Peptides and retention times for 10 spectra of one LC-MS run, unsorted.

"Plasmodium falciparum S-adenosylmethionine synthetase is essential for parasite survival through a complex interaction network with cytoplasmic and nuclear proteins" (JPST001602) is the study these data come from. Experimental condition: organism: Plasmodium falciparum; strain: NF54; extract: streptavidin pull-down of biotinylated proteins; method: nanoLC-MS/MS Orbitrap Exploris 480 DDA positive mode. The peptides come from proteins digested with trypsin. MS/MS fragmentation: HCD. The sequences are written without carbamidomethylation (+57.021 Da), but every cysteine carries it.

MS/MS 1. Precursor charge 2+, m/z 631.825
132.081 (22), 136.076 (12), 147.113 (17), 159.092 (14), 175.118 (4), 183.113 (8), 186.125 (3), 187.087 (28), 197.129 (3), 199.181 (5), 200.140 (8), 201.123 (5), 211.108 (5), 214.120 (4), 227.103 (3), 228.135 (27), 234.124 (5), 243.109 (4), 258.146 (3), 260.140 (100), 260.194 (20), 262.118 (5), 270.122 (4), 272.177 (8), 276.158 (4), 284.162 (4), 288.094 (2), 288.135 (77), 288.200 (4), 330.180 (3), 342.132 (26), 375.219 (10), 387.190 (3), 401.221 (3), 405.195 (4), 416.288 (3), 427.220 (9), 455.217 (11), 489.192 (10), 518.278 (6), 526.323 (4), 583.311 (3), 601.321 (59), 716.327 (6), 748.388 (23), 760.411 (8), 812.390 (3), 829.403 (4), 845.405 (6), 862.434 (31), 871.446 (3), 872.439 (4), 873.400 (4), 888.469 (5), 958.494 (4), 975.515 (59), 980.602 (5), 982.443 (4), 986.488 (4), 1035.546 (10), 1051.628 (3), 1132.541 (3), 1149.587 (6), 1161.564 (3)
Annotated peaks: 260.140 a2; 288.135 b2; 601.321 y5; 975.515 y8; 862.434 y7; 228.135 internal-LN; 342.132 internal-PED; 748.388 y6; 147.113 y1; 159.092 imm. W; 455.217 internal-PEDI; 200.140 internal-LN-28; 845.405 y7-17; 234.124 internal-NF-28; 262.118 internal-NF; 270.122 b2-18; 958.494 y8-17; 401.221 b3; 227.103 internal-PE; 583.311 y5-18
Matches:
#1 TWLNFPEDIK (99%)
tR = 35.6 min

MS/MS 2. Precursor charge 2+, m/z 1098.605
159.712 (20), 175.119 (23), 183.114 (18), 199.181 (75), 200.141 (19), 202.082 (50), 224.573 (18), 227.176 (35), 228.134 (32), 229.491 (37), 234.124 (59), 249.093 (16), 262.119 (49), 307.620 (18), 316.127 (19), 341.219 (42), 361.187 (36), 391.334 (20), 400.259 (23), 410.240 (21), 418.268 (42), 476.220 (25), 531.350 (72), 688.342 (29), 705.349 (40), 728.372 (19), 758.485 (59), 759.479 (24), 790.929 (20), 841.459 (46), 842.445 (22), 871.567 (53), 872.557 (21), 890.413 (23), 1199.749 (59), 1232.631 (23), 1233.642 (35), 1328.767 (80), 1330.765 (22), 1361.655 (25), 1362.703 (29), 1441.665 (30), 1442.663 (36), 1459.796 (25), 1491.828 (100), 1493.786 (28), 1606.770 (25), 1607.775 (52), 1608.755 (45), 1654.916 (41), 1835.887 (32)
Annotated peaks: 1491.828 y13; 1328.767 y12; 199.181 a2; 531.350 y5; 758.485 y7; 1199.749 y11; 871.567 y8; 202.082 internal-NS; 341.219 b3; 418.268 y4; 1654.916 y14; 705.349 b6; 227.176 b2; 228.134 internal-LN; 688.342 b6-17; 400.259 y4-18; 410.240 b4-18; 316.127 internal-NSN; 200.141 internal-LN-28
Matches:
#1 LLNSNYYETNIINILGTIK (99%)
Likely also present: NFVDINMEYLDLYNYIR, 2+, precursor 1098.03. Ions: 175.119 y1; 262.119 b2; 361.187 b3; 728.372 y5; 841.459 y6; 1232.631 y9; 1606.770 y12
tR = 45.9 min

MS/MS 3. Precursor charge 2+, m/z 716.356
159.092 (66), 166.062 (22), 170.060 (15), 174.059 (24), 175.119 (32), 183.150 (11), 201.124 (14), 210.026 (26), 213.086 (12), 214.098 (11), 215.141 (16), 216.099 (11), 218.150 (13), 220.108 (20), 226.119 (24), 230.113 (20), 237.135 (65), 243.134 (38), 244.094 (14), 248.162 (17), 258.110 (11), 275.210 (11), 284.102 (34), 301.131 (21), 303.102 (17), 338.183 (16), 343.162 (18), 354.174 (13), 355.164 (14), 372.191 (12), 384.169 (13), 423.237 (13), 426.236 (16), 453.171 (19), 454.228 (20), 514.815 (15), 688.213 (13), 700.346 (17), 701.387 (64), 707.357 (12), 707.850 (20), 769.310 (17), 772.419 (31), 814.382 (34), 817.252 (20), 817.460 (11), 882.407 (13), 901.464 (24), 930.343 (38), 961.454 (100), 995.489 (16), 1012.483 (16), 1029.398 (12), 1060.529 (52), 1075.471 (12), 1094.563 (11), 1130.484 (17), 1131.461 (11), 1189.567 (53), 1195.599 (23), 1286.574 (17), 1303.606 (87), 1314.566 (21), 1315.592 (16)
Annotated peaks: 961.454 y7; 1303.606 y10; 1189.567 y9; 1060.529 y8; 814.382 y6; 175.119 y1; 226.119 b2-17; 454.228 b4-17; 707.850 prec-17^2+; 343.162 internal-NEV; 700.346 y5; 1286.574 y10-17; 355.164 b3-17; 354.174 b3-18; 423.237 y3; 372.191 b3; 707.357 prec-18^2+
Matches:
#1 KNEVFNNYTFR (99%)
tR = 24.2 min

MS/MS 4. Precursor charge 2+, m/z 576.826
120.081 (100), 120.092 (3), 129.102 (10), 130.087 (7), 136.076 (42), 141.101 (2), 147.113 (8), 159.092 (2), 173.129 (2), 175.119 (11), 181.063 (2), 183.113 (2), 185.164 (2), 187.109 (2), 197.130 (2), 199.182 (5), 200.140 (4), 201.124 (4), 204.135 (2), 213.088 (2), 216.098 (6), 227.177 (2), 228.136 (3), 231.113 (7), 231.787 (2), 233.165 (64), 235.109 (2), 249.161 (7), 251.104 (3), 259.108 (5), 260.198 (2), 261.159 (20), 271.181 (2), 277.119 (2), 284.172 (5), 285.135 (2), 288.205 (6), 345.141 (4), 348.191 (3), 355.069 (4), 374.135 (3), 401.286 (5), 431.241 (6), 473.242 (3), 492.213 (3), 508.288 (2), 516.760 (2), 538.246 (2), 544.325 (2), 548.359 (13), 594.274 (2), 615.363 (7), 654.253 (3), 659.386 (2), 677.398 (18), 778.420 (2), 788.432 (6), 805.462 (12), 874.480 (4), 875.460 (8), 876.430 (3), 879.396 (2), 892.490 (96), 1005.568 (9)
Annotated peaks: 120.081 imm. F; 892.490 y7; 233.165 a2; 261.159 b2; 677.398 y5; 548.359 y4; 805.462 y6; 175.119 y1; 1005.568 y8; 875.460 y7-17; 788.432 y6-17; 216.098 internal-SQ; 288.205 y2; 401.286 y3; 199.182 internal-IL-28; 259.108 internal-EF-18; 874.480 y7-18; 201.124 internal-LS; 345.141 internal-SQE; 348.191 b3; 277.119 internal-EF; 173.129 internal-LS-28; 227.177 internal-IL; 271.181 y2-17; 659.386 y5-18; 183.113 internal-LS-18
Matches:
#1 FLSQEFILR (99%)
tR = 34.3 min

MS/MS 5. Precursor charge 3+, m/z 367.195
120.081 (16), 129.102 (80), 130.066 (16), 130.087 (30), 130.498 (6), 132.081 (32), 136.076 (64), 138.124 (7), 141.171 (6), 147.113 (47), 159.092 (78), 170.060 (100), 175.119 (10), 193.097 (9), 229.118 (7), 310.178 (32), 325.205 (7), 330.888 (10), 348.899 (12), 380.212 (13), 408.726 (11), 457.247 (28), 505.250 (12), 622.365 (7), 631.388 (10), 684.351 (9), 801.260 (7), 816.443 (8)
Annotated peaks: 129.102 y1-18; 159.092 imm. W; 136.076 imm. Y; 147.113 y1; 310.178 y2; 130.087 y1-17; 457.247 y8^2+; 380.212 y6^2+; 505.250 internal-PGHNV; 408.726 y7^2+; 816.443 y7; 622.365 y5
Matches:
#1 WPGHNVVYK (99%)
tR = 20.5 min

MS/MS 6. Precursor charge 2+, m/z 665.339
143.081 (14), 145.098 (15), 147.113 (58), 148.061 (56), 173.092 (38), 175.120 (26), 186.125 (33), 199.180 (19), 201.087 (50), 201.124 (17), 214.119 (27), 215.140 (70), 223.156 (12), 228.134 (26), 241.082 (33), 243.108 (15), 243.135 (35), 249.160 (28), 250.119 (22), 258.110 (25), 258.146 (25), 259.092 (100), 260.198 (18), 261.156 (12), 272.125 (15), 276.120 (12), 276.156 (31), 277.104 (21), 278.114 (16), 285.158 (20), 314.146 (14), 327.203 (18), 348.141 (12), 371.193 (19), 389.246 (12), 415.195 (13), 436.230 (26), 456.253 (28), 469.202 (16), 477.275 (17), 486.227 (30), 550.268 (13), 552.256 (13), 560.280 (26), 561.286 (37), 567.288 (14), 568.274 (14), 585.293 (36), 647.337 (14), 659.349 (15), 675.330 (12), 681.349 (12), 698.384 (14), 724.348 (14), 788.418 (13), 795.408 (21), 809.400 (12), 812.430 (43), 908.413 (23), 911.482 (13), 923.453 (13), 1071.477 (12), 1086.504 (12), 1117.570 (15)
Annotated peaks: 259.092 y2-18; 148.061 y1; 812.430 b8; 173.092 b2; 585.293 b6; 486.227 b5; 277.104 y2; 795.408 b8-17; 285.158 internal-NVA; 371.193 internal-VAAE; 327.203 internal-VIN; 469.202 b5-17; 272.125 internal-AAE; 145.098 a2; 314.146 internal-ANQ; 567.288 b6-18; 698.384 b7; 568.274 b6-17; 415.195 b4; 348.141 y3; 681.349 b7-17
Matches:
#1 TANQAVINVAAEE (99%)
tR = 25.8 min

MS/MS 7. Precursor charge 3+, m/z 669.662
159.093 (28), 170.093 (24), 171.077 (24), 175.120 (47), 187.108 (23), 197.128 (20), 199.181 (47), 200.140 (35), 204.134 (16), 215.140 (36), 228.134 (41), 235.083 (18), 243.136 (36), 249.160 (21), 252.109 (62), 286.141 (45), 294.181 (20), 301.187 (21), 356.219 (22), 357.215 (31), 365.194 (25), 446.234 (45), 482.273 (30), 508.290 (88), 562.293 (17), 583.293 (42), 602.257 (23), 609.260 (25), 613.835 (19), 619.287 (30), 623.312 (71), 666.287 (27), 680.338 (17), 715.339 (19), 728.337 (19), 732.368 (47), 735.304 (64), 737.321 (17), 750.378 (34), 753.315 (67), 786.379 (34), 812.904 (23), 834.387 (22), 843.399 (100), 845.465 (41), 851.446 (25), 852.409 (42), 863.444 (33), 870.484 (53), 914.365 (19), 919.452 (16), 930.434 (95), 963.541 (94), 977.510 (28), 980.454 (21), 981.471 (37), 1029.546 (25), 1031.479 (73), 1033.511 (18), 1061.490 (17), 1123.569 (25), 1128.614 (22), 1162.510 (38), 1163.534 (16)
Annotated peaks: 843.399 y7; 930.434 y8; 508.290 y4; 1031.479 y9; 623.312 y5; 732.368 b6; 175.120 y1; 845.465 b7; 1162.510 y10; 786.379 y6; 619.287 b5; 602.257 b5-17; 715.339 b6-17
Matches:
#1 DKFNNILMTSGYDGYIR (99%)
Likely also present: LGDVGMAELCPGLLHPSSR, 3+, precursor 670.34. Ions: 286.141 b3; 446.234 y4; 583.293 y5; 963.541 y9; 1123.569 y10
tR = 33.0 min

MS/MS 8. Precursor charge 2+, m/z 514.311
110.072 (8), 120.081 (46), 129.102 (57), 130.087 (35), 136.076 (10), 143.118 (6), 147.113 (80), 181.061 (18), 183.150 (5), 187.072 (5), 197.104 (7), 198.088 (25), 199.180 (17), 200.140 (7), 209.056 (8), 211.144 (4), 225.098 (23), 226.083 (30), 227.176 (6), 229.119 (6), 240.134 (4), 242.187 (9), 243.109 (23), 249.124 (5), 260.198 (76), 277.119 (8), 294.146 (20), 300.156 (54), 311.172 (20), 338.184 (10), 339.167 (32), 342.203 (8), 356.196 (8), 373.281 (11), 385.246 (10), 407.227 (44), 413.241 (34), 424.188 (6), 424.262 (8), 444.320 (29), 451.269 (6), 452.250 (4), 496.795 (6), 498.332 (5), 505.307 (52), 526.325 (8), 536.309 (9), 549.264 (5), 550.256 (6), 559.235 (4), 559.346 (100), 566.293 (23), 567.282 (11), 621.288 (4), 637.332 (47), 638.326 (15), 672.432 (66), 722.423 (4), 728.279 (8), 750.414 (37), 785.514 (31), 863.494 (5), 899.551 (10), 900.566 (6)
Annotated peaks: 559.346 y5; 147.113 y1; 260.198 y2; 672.432 y6; 129.102 y1-18; 300.156 internal-IDA; 505.307 prec-18^2+; 637.332 b6-18; 750.414 b7-18; 130.087 y1-17; 413.241 internal-LIDA; 339.167 b3-17; 785.514 y7; 226.083 b2-17; 444.320 y4; 566.293 b5-18; 225.098 b2-18; 243.109 b2; 199.180 internal-LI-28; 567.282 b5-17; 373.281 y3; 899.551 y8; 338.184 b3-18; 242.187 y2-18; 342.203 internal-LID; 356.196 b3; 451.269 b4-18; 227.176 internal-LI; 229.119 internal-ID; 863.494 b8-18; 187.072 internal-DA; 452.250 b4-17
Matches:
#1 QNLIDAIIK (99%)
tR = 35.3 min

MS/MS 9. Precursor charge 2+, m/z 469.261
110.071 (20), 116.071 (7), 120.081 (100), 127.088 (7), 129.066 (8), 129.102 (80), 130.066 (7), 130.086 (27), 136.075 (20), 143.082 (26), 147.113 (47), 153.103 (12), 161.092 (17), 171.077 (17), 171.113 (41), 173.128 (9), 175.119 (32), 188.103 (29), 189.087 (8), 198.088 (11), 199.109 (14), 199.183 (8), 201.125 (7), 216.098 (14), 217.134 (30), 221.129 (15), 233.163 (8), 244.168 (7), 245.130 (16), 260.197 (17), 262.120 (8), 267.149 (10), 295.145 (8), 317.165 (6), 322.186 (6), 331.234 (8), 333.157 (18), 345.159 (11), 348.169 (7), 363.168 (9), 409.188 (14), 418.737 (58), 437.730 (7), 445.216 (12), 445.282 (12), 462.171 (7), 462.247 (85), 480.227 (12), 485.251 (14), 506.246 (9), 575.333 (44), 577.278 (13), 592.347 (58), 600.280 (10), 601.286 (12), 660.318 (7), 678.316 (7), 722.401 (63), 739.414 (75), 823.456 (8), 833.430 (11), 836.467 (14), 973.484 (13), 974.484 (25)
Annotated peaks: 120.081 imm. F; 129.102 y1-18; 739.414 y6; 418.737 y7^2+; 592.347 y5; 147.113 y1; 171.113 a2; 217.134 internal-PF-28; 130.086 y1-17; 333.157 internal-FNA; 260.197 y2; 245.130 internal-PF; 409.188 internal-FFN; 199.109 b2; 836.467 y7; 577.278 internal-PFFNA; 445.282 y4; 480.227 internal-FFNA; 267.149 internal-FF-28; 262.120 internal-FN; 331.234 y3; 295.145 internal-FF; 660.318 b6-18
Matches:
#1 TPFFNALK (99%)
tR = 30.8 min

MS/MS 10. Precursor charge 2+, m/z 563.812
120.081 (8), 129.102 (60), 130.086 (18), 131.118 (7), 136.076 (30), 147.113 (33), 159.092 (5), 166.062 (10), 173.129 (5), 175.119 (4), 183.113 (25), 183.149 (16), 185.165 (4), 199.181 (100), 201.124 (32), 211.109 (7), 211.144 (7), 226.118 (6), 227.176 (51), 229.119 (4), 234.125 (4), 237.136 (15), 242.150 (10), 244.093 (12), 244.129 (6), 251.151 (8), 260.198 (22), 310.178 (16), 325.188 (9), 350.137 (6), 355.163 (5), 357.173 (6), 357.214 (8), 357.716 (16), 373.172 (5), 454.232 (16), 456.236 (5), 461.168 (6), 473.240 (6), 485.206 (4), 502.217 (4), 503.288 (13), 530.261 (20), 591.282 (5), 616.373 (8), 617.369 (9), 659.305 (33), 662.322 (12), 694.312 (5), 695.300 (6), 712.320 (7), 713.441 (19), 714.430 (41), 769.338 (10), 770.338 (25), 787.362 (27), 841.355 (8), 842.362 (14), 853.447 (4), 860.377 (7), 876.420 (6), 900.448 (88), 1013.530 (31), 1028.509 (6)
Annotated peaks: 199.181 a2; 900.448 y7; 129.102 y1-18; 227.176 b2; 147.113 y1; 659.305 y5; 1013.530 y8; 136.076 imm. Y; 787.362 y6; 770.338 y6-17; 530.261 y4; 130.086 y1-17; 310.178 y2; 242.150 internal-LQ; 473.240 y3; 350.137 internal-EGY
Matches:
#1 ILLQEGYYK (99%)
tR = 26.1 min